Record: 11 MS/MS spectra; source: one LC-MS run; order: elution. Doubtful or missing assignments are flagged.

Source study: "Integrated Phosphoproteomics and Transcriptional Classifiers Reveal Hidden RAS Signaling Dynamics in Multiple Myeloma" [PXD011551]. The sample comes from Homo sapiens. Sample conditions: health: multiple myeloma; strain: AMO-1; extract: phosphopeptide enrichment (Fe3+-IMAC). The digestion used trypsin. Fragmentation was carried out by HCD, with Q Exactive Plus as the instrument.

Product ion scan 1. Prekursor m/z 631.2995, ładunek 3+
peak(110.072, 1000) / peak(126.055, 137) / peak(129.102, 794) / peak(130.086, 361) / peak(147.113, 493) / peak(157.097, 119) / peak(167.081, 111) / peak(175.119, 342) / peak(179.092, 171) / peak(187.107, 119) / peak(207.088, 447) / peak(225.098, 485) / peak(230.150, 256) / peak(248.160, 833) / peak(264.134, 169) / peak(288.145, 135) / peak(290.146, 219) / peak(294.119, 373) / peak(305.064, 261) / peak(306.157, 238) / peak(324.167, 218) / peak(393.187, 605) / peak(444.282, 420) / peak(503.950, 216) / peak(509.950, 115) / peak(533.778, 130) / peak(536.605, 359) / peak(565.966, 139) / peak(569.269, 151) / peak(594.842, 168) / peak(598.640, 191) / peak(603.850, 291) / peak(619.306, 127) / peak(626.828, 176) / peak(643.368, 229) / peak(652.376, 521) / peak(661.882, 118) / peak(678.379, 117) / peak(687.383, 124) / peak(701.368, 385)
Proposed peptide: VSHS[Phospho]PPPKQRSS[Phospho]PVTK (0.70); alternatively VSHS[Phospho]PPPKQRS[Phospho]SPVTK (0.15)
From protein: Serine/arginine repetitive matrix protein 1 (SRRM1, Q8IYB3); Location: 635-650
Fragment ions (best match):
mz,ion
110.072,imm. H
248.160,y2
129.102,y1-18
393.187,b4-98
652.376,y12-98^2
147.113,y1
225.098,internal SH
207.088,internal SH-18
444.282,y4
701.368,y12^2
130.086,y1-17
603.850,y11-98^2
305.064,internal HS[Phospho]
230.150,y2-18
306.157,b3-18
324.167,b3
598.640,p-98^3
569.269,y14^3
187.107,b2

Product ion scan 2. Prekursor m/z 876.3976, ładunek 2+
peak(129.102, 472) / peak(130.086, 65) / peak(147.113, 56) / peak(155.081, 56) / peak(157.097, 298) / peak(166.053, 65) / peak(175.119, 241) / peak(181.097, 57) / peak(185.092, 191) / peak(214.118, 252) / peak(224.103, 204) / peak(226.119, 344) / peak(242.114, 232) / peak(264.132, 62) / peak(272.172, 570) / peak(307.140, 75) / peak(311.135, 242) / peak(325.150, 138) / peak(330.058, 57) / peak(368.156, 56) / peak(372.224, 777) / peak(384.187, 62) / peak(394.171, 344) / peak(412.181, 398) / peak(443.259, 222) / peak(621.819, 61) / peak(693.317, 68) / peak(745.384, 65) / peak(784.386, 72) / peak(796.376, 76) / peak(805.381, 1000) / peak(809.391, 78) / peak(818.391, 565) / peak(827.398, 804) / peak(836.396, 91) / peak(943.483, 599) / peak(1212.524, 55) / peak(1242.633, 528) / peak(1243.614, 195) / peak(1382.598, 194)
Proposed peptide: SPGS[Phospho]TPTTPTSSQAPQK (0.55); alternatively SPGST[Phospho]PTTPTSSQAPQK (0.35)
From protein: Nuclear pore complex protein Nup214 (NUP214, P35658); Location: 430-446
Fragment ions (best match):
mz,ion
372.224,y3
943.483,y9
1242.633,y12
129.102,y1-18
412.181,b5-98
226.119,internal PQ
157.097,a2
214.118,a3
311.135,b4-98
242.114,b3
443.259,y4
224.103,b3-18
185.092,b2
745.384,y7
130.086,y1-17
384.187,internal SQAP
621.819,y12^2
155.081,internal PG
147.113,y1

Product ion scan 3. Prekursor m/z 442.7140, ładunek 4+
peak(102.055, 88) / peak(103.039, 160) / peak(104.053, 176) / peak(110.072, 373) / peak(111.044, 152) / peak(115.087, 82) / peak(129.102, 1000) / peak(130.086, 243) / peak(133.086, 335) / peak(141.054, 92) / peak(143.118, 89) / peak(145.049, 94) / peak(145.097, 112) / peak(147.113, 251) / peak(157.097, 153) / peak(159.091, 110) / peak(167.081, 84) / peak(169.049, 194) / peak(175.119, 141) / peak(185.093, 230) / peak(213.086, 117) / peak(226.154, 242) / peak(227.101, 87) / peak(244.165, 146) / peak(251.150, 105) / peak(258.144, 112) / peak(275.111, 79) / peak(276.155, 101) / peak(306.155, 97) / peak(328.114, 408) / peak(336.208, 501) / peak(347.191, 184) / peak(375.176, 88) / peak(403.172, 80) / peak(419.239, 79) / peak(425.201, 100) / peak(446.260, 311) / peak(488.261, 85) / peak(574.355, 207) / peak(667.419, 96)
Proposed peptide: SPS[Phospho]PAHLPDDPKVAEK (0.60); alternatively S[Phospho]PSPAHLPDDPKVAEK (0.30)
From protein: La-related protein 4B (LARP4B, Q92615); Location: 599-614
Fragment ions (best match):
mz,ion
129.102,y1-18
336.208,y6^2
328.114,internal PDD
110.072,imm. H
446.260,y4
147.113,y1
130.086,y1-17
185.093,b2
574.355,y5
347.191,y3
157.097,a2
258.144,y2-18
276.155,y2
306.155,internal PAH
102.055,imm. E
167.081,b2-18
419.239,internal PAHL

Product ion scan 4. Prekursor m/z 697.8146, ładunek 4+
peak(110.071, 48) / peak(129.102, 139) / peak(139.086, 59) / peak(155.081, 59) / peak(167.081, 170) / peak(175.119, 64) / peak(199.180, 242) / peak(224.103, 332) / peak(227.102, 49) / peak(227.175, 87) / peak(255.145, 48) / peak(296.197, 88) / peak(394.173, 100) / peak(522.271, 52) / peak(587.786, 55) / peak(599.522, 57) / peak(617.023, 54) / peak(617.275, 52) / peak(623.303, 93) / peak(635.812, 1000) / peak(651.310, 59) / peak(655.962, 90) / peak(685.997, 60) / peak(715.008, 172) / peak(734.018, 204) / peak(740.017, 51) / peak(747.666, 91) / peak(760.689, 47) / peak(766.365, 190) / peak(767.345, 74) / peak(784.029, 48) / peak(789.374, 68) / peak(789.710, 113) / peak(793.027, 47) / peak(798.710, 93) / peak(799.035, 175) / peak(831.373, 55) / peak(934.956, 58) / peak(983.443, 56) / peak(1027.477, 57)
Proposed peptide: IIS[Phospho]PGSSTPSSTRS[Phospho]PPPGRDESYPR (0.65); alternatively IIS[Phospho]PGSSTPSS[Phospho]TRSPPPGRDESYPR (0.05); alternatively IIS[Phospho]PGSSTPS[Phospho]STRSPPPGRDESYPR (0.05)
Fragment ions (best match):
mz,ion
635.812,y11^2
199.180,a2
799.035,y22^3
394.173,b3
747.666,y20^3
655.962,y17^3
296.197,b3-98
227.175,b2
175.119,y1
155.081,internal PG
651.310,y5
599.522,y22^4
983.443,y17^2
522.271,y4
617.275,b6-18
255.145,y2-17

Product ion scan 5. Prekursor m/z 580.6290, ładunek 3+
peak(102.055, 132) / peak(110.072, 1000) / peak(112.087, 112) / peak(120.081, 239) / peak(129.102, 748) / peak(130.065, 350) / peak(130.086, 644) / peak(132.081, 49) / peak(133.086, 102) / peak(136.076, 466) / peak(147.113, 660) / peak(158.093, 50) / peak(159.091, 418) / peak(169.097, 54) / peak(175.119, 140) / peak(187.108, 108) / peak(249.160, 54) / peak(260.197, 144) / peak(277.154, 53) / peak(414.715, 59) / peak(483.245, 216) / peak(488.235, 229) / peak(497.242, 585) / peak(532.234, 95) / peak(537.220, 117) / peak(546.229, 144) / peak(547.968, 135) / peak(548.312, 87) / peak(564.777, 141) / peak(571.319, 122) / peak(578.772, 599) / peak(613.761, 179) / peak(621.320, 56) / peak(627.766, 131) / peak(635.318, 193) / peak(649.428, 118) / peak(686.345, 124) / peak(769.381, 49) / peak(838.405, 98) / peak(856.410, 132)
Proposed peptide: RVVSEDT[Phospho]SHYILIK (0.55); alternatively RVVSEDTS[Phospho]HYILIK (0.45)
From protein: DNA excision repair protein ERCC-5 (ERCC5, P28715); Location: 280-293
Fragment ions (best match):
mz,ion
110.072,imm. H
129.102,y1-18
147.113,y1
130.086,y1-17
578.772,b10-98^2
497.242,b9-98^2
136.076,imm. Y
635.318,b11-98^2
546.229,b9^2
260.197,y2
547.968,p-98^3
102.055,imm. E
856.410,b8-98
627.766,b10^2
686.345,b6
571.319,b5
649.428,y5
537.220,b9-18^2
112.087,imm. R-17
187.108,internal VS
169.097,internal VS-18
249.160,internal YI-28
277.154,internal YI
769.381,b7-98

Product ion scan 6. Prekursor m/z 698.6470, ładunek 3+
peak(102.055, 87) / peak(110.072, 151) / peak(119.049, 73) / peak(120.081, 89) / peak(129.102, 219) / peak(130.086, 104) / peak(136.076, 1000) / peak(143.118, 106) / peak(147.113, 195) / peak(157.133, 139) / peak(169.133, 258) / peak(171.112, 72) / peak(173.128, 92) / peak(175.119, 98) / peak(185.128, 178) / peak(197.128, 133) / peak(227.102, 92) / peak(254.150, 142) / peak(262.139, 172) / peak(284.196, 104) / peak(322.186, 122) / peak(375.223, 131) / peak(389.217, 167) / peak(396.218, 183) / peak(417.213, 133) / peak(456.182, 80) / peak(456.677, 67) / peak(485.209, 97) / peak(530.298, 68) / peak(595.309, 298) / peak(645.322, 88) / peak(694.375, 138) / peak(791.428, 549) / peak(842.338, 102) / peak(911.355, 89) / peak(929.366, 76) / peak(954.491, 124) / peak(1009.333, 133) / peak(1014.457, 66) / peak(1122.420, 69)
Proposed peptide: SDRGS[Phospho]GQGDSLYPVGYLDK (0.60); alternatively S[Phospho]DRGSGQGDSLYPVGYLDK (0.35)
From protein: ER membrane protein complex subunit 4 (EMC4, Q5J8M3); Location: 32-50
Fragment ions (best match):
mz,ion
136.076,imm. Y
791.428,y7
595.309,y5
169.133,internal PV-28
129.102,y1-18
147.113,y1
396.218,y7^2
262.139,y2
254.150,internal PVG
694.375,y6
197.128,internal PV
417.213,internal YPVG
1009.333,b10-18
375.223,y3
954.491,y8
130.086,y1-17
842.338,b9-98
485.209,b5-98
645.322,internal PVGYLD
929.366,b10-98
1122.420,b11-18
530.298,internal PVGYL

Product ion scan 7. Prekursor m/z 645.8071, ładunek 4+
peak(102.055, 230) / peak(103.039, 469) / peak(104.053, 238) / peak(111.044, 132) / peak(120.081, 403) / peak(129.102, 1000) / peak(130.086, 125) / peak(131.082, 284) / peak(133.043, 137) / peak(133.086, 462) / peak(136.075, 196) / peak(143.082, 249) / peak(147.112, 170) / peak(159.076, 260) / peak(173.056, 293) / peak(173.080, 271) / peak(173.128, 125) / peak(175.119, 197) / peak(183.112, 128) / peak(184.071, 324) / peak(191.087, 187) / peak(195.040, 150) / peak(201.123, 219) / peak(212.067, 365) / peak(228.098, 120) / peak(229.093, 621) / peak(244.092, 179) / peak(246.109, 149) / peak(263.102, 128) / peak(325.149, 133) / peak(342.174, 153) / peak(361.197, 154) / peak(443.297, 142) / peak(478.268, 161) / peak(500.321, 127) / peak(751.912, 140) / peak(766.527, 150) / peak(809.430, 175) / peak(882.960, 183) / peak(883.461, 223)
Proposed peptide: NNLSASMFDLSMKDKPRS[Phospho]PFSK (0.70); alternatively NNLSASMFDLS[Phospho]MKDKPRSPFSK (0.15)
From protein: Rab11 family-interacting protein 5 (RAB11FIP5, Q9BXF6); Location: 171-192
Fragment ions (best match):
mz,ion
129.102,y1-18
229.093,b2
120.081,imm. F
212.067,b2-17
104.053,imm. M
883.461,y15-98^2 isotope
882.960,y15-98^2
809.430,y14-98^2
147.112,y1
478.268,y4
342.174,b3
246.109,internal SAS
751.912,y13-98^2
325.149,b3-17
130.086,y1-17
228.098,internal SAS-18

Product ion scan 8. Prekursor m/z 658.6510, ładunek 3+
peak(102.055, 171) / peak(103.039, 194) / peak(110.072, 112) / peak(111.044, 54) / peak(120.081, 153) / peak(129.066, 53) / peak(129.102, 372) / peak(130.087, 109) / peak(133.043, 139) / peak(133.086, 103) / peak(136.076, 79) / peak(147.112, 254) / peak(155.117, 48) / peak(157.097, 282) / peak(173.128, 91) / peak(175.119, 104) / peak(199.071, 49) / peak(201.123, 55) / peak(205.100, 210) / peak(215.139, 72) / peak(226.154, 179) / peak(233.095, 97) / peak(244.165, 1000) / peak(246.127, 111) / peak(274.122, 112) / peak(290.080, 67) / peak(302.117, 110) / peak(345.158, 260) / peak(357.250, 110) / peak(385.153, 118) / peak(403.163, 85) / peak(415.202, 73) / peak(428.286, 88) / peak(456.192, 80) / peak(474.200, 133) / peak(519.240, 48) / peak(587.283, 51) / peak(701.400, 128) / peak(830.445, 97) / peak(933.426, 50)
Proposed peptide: TMS[Phospho]IKESSSLEC[Carbamidomethyl]IAIPK (0.55); alternatively TMSIKESS[Phospho]SLEC[Carbamidomethyl]IAIPK (0.15); alternatively TMSIKES[Phospho]SSLEC[Carbamidomethyl]IAIPK (0.15); alternatively TMSIKESSS[Phospho]LEC[Carbamidomethyl]IAIPK (0.10)
From protein: E3 SUMO-protein ligase ZNF451 (ZNF451, Q9Y4E5); Location: 430-446
Fragment ions (best match):
mz,ion
244.165,y2
129.102,y1-18
345.158,internal C[Carbamidomethyl]IA
147.112,y1
205.100,a2
226.154,y2-18
102.055,imm. E
133.043,imm. C(cam)
474.200,internal EC[Carbamidomethyl]IA
701.400,y6
385.153,internal LEC[Carbamidomethyl]-18
274.122,internal C[Carbamidomethyl]I
246.127,internal C[Carbamidomethyl]I-28
302.117,b3-98
357.250,y3
130.087,y1-17
233.095,b2
830.445,y7
173.128,internal SL-28
428.286,y4
403.163,internal LEC[Carbamidomethyl]
415.202,b4-98
290.080,internal EC[Carbamidomethyl]
201.123,internal SL
933.426,b9-98

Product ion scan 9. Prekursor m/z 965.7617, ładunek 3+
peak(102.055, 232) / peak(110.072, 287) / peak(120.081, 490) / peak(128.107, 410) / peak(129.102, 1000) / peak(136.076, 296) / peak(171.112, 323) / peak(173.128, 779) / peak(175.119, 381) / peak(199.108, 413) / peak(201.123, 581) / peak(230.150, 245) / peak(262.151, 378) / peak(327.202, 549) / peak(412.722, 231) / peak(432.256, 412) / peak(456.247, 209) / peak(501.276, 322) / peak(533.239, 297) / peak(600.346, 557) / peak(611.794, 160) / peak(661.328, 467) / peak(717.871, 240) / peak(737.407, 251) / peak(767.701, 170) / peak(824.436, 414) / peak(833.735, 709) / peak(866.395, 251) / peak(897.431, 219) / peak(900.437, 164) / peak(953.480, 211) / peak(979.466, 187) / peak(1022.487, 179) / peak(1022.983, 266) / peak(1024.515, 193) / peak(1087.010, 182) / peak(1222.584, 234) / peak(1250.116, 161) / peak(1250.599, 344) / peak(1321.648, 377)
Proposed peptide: VTPTKESYTEEIVS[Phospho]EAESHVS[Phospho]GISR (0.65); alternatively VTPTKESY[Phospho]TEEIVSEAESHVS[Phospho]GISR (0.05); alternatively VTPTKES[Phospho]YTEEIVSEAESHVS[Phospho]GISR (0.05)
Fragment ions (best match):
mz,ion
173.128,a2
201.123,b2
600.346,y6-98
327.202,internal PTK
824.436,y8-98
432.256,y4
175.119,y1
262.151,y2
501.276,y5-98
136.076,imm. Y
110.072,imm. H
737.407,y7-98
102.055,imm. E
412.722,y8-98^2
953.480,y9-98
456.247,internal PTKE
1024.515,y10-98

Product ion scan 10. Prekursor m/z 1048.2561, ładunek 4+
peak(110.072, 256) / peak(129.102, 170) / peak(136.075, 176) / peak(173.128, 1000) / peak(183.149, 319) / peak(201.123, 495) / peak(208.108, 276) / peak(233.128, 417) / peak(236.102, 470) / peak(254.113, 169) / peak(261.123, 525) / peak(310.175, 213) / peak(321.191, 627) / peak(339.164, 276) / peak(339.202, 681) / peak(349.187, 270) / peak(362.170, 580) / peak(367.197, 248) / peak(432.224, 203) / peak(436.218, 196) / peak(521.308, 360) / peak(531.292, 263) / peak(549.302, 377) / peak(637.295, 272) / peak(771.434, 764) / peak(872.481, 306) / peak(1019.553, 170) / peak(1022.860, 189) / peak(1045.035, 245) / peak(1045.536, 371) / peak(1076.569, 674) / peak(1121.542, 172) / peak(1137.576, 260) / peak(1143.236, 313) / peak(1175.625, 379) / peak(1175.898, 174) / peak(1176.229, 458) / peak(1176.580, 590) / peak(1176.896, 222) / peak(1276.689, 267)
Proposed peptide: TVSSPIPYTPS[Phospho]PS[Phospho]SSRPISPGLSYASHTVGFTPPTSLTR (0.10); alternatively TVS[Phospho]S[Phospho]PIPYTPSPSSSRPISPGLSYASHTVGFTPPTSLTR (0.05); alternatively TVSS[Phospho]PIPYTPSPS[Phospho]SSRPISPGLSYASHTVGFTPPTSLTR (0.05); alternatively TVSSPIPYT[Phospho]PSPS[Phospho]SSRPISPGLSYASHTVGFTPPTSLTR (0.05)
Fragment ions (best match):
mz,ion
173.128,a2
771.434,y7
1076.569,y10
362.170,internal PYT
201.123,b2
1045.536,y20^2 isotope
872.481,y8
1276.689,y12
110.072,imm. H
1045.035,y20^2
136.075,imm. Y
1019.553,y9

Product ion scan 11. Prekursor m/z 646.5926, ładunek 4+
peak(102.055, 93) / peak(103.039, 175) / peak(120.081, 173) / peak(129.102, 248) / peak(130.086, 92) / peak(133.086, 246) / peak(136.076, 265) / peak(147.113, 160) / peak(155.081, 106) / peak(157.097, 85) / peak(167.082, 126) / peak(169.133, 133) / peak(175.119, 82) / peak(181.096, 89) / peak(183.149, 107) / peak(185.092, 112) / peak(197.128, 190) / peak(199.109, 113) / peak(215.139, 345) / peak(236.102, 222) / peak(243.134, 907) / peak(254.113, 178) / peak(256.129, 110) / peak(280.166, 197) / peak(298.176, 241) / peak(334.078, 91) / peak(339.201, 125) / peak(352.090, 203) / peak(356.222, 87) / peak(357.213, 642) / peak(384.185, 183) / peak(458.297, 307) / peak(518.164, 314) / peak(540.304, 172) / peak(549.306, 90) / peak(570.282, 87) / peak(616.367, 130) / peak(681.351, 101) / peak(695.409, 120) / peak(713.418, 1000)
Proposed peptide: IEIPVTPTGQSVPSS[Phospho]PSIPGTPTLK (0.50); alternatively IEIPVT[Phospho]PTGQSVPSSPSIPGTPTLK (0.10); alternatively IEIPVTPTGQSVPSSPS[Phospho]IPGTPTLK (0.10); alternatively IEIPVTPTGQSVPS[Phospho]SPSIPGTPTLK (0.05)
Fragment ions (best match):
mz,ion
713.418,y7
243.134,b2
357.213,y7^2
215.139,a2
458.297,y4
129.102,y1-18
298.176,internal PVT
352.090,internal PSS[Phospho]
280.166,internal PVT-18
197.128,internal PV
384.185,internal PTGQ
540.304,y11-98^2
147.113,y1
169.133,internal PV-28
616.367,y6
167.082,internal PS-18
695.409,y7-18
199.109,internal TP
185.092,internal PS
256.129,internal PTG
155.081,internal PG
102.055,imm. E
130.086,y1-17
334.078,internal PSS[Phospho]-18
181.096,internal TP-18
356.222,b3
157.097,internal PS-28